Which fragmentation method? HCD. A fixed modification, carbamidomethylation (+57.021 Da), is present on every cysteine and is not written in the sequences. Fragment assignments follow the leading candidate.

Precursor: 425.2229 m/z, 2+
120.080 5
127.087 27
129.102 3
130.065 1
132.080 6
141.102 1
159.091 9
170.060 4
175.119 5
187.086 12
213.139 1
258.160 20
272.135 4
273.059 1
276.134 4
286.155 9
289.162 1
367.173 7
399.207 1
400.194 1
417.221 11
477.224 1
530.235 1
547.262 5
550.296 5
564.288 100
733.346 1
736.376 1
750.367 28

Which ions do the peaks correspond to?
y1 +R at 175.119, y2 +N at 289.162, y3 +Q at 417.221, y4 +F at 564.288, y5 +W at 750.367, b2 +VW at 286.155, y2-NH3 at 272.135, y3-H2O at 399.207, y3-NH3 at 400.194, y4-NH3 at 547.262, y5-NH3 at 733.346, y5-NH3^2 at 367.173, a2 at 258.160, FQ internal at 276.134, immonium F at 120.080, immonium W at 159.091

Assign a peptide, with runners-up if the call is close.
VWFQNR
Confidence: 99%
Other possibilities: -

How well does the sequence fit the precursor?
A theoretical m/z of 425.2219 puts the error at +2.3 ppm.

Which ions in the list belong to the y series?
y1, y2, y3, y4 and y5.

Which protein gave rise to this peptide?
Homeobox protein ESX1 (ESX1, Q8N693), residues 185 to 190 (shared; other genes: 39).